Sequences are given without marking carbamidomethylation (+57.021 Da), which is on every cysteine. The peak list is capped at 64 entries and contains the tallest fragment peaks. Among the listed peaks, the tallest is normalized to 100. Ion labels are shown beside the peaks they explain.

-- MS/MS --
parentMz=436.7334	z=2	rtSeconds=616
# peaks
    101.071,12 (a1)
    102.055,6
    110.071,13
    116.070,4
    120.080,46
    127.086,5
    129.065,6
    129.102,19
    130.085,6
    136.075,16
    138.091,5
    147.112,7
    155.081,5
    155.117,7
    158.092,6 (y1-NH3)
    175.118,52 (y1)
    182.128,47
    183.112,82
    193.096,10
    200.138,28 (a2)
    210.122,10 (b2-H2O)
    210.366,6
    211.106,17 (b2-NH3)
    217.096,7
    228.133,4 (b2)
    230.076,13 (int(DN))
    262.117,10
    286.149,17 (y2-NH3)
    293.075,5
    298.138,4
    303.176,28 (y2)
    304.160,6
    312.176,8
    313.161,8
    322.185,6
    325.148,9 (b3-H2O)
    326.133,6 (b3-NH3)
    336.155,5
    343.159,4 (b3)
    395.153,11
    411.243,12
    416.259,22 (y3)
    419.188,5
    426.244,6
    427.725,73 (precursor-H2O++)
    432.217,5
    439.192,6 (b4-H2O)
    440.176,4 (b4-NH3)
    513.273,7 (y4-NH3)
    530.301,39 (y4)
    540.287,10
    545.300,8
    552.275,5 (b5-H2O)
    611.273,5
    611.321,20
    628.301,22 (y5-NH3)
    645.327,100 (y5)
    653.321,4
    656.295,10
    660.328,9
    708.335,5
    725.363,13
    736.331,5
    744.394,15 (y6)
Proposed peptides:
1. QVDNLQR 99%
PTMs: none
Precursor error: +1.2 ppm
Backbone bonds with an ion: 6 of 6
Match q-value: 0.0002
Protein: Major antigen-like (LOC116302485, A0A6P8ILG1)
Precursor neutral mass: 871.452 Da
Cleavage: one end was not made by the enzyme

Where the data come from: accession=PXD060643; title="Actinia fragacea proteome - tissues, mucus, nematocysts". The sample was obtained from Actinia fragacea. Recorded for this sample: extract: SDT buffer protein extract, trypsin digest. Proteins were cut into peptides with trypsin. Analysis was carried out on Q Exactive HF.